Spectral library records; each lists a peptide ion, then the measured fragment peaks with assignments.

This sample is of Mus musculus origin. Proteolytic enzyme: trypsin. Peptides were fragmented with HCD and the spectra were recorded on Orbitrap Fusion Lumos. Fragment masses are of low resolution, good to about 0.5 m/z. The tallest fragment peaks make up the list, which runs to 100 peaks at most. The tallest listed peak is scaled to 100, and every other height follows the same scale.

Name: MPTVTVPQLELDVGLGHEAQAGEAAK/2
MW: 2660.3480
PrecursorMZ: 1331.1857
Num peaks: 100
126.1 8
138.1 30
168.0 11
181.2 15
186.0 11
199.1 12
201.0 13
204.2 30
226.2 16
229.1 10 b2
270.2 10
280.3 36
283.2 9
284.2 10
289.2 8 y3
298.1 25
300.2 9
312.1 25
314.3 8
330.2 25 b3
339.2 13
354.2 8
355.3 10
366.1 7
381.2 62
382.3 15
383.3 10
399.2 25
401.2 14 a4 or y4-NH3
411.3 21 b4-H2O
413.2 13
429.2 21 b4
430.2 8 b4 isotope
454.4 11
462.3 13
468.3 18
470.3 7
475.5 8
480.3 42
481.4 12
484.3 7
494.3 20
498.4 23
512.3 78 b5-H2O
513.3 19 b5-H2O isotope
530.3 45 b5
531.4 10 b5 isotope
546.3 16 y6
549.3 11
553.4 11
566.4 10
581.4 9
583.3 14
584.4 9
593.4 28
594.3 9
601.4 24 a6
611.3 65 b6-H2O
612.4 20 b6-H2O isotope
629.3 27 b6
630.3 8 b6 isotope
696.4 18
745.5 17 y8
795.4 7
874.5 15 y9
1009.2 7
1011.5 12 y10
1012.6 8 y10 isotope
1017.4 100 y20^2
1018.2 15
1066.8 20 y21^2
1068.6 32 y11
1069.6 19 y11 isotope
1117.4 8 y22^2
1151.5 9
1159.7 14
1181.7 13 y12
1191.5 19
1192.6 11
1238.7 50 y13
1239.7 26 y13 isotope
1240.8 7
1288.7 15
1289.7 8
1322.8 12
1337.8 53 y14
1338.8 26 y14 isotope
1359.7 10
1360.8 9
1415.9 13
1416.8 8
1452.8 23 y15
1453.8 16 y15 isotope
1487.8 8
1488.8 8
1558.8 9
1565.9 11 y16
1566.9 10 y16 isotope
1695.0 10 y17
1696.0 9 y17 isotope
Confidence in the match: very high, 99%